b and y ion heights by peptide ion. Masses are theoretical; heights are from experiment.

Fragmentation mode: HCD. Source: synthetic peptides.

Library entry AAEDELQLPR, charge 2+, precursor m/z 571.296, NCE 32
143.081 (68) b2
175.119 (14) y1
272.124 (11) b3
272.172 (100) y2
313.703 (2) y5^2
385.256 (68) y3
387.151 (12) b4
435.738 (1) y7^2
513.314 (77) y4
516.194 (9) b5
535.777 (1) y9^2
626.398 (66) y5
629.278 (4) b6
755.441 (43) y6
757.336 (3) b7
870.468 (84) y7
999.511 (49) y8
1070.548 (4) y9

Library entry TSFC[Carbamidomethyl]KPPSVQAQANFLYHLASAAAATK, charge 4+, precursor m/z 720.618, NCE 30
147.113 (25) y1
189.087 (51) b2
248.160 (21) y2
319.198 (16) y3
390.235 (6) y4
461.272 (8) y5
470.764 (24) y10^2
552.296 (17) y11^2
566.776 (11) b10^2
602.295 (5) b11^2
608.838 (8) y12^2
619.341 (26) y7
682.372 (24) y13^2
690.378 (50) y8
739.394 (33) y14^2
752.731 (70) y22^3
774.912 (71) y15^2
795.429 (32) y23^3
803.462 (40) y9
838.941 (36) y16^2
874.460 (100) y17^2
897.795 (20) y25^3
905.419 (23) b8
938.489 (34) y18^2
940.521 (52) y10
1004.487 (33) b9
1031.539 (14) y20^2
1103.584 (35) y11
1128.592 (68) y22^2

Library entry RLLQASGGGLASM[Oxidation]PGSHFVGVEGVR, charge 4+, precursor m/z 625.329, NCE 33
175.119 (7) y1
256.171 (8) b4^2
270.192 (3) b2
291.690 (5) b5^2
331.209 (8) y3
335.206 (4) b6^2
363.716 (2) b7^2
383.277 (12) b3
392.227 (11) b8^2
414.219 (2) y12^3
420.738 (9) b9^2
460.251 (7) y4
477.280 (3) b10^2
492.242 (1) y14^3
500.272 (6) y9^2
511.335 (27) b4
512.799 (3) b11^2
515.921 (2) y15^3
543.788 (4) y10^2
559.320 (2) y5
572.299 (6) y11^2
582.372 (24) b5
616.341 (26) y6
620.825 (100) y12^2
669.404 (14) b6
694.343 (15) y13^2
706.869 (5) b15^2
715.410 (15) y7
726.426 (9) b7
737.859 (35) y14^2
742.376 (9) b23^3
773.378 (52) y15^2
783.447 (9) b8
829.920 (5) y16^2
840.469 (60) b9
858.430 (4) y17^2
862.478 (12) y8
886.941 (4) y18^2
915.452 (7) y19^2
953.553 (13) b10
999.537 (7) y9
1024.590 (4) b11
1086.569 (2) y10
1143.591 (4) y11
1240.643 (18) y12

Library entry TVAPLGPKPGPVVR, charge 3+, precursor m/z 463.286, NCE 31
175.119 (11) y1
201.123 (24) b2
264.169 (2) y5^2
272.160 (4) b3
312.695 (2) y6^2
376.742 (1) y7^2
425.269 (8) y8^2
453.780 (21) y9^2
470.309 (1) y4
510.322 (16) y10^2
558.848 (53) y11^2
594.367 (100) y12^2
624.383 (17) y6
643.901 (7) y13^2
849.531 (4) y8
906.552 (6) y9
1019.636 (1) y10

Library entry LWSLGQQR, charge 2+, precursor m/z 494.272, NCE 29
175.119 (2) y1
300.171 (19) b2
301.174 (2) y5^2
303.178 (1) y2
344.690 (1) y6^2
387.203 (4) b3
431.236 (2) y3
437.730 (3) y7^2
488.258 (20) y4
500.287 (1) b4
557.308 (1) b5
601.342 (13) y5
688.374 (100) y6
874.453 (8) y7

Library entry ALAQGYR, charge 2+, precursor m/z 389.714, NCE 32
175.119 (26) y1
185.128 (32) b2
256.166 (2) b3
262.135 (2) y4^2
338.182 (2) y2
395.204 (32) y3
523.262 (27) y4
594.299 (100) y5
707.383 (6) y6

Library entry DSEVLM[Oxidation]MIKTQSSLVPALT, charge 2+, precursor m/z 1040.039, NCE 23
233.150 (4) y2
304.187 (1) y3
332.109 (1) b3
401.239 (100) y4
431.177 (1) b4
500.308 (9) y5
544.261 (1) b5
613.392 (1) y6
646.815 (1) b11^2
690.331 (1) b12^2
691.297 (2) b6
700.424 (1) y7
733.847 (1) b13^2
787.456 (1) y8
790.389 (4) b14^2
822.337 (2) b7
839.923 (13) b15^2
888.450 (2) b16^2
923.968 (3) b17^2
935.421 (5) b8
980.510 (4) b18^2
1016.562 (1) y10
1063.516 (1) b9
1144.657 (1) y11
1164.564 (1) b10
1257.741 (1) y12
1292.622 (1) b11
1379.655 (1) b12
1579.771 (1) b14
1678.839 (2) b15

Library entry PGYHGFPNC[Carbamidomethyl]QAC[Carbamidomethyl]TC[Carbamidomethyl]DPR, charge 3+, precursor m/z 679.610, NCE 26
155.081 (1) b2
175.119 (4) y1
272.172 (100) y2
318.145 (1) b3
387.199 (1) y3
404.657 (2) y6^2
435.698 (6) b8^2
440.176 (2) y7^2
455.204 (5) b4
504.205 (1) y8^2
512.225 (2) b5
515.714 (11) b9^2
547.229 (7) y4
579.743 (20) b10^2
584.221 (4) y9^2
615.261 (14) b11^2
648.277 (15) y5
659.294 (28) b6
689.768 (12) y11^2
695.277 (4) b12^2
745.801 (1) b13^2
756.346 (1) b7
808.308 (32) y6
870.389 (11) b8
879.345 (33) y7
883.329 (44) b15^2
1007.403 (8) y8
1158.479 (5) b10
1229.516 (6) b11

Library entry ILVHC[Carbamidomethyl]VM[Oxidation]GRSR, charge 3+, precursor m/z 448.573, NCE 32
175.119 (18) y1
227.175 (55) b2
238.140 (3) y4^2
262.151 (3) y2
311.658 (1) y5^2
361.192 (6) y6^2
441.208 (51) y7^2
463.303 (2) b4
475.274 (3) y4
509.737 (100) y8^2
541.784 (10) b9^2
559.271 (87) y9^2
615.813 (39) y10^2
881.408 (2) y7

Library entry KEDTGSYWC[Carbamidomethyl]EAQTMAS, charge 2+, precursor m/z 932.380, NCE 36
106.050 (17) y1
177.087 (66) y2
258.145 (22) b2
308.127 (28) y3
373.172 (45) b3
409.175 (16) y4
474.219 (26) b4
484.211 (18) b8^2
531.241 (20) b5
537.234 (10) y5
564.227 (20) b9^2
608.271 (7) y6
618.273 (62) b6
628.748 (28) b10^2
664.267 (28) b11^2
728.296 (8) b12^2
778.820 (32) b13^2
781.336 (100) b7
967.416 (97) b8
1127.446 (31) b9
1256.489 (53) b10
1327.526 (31) b11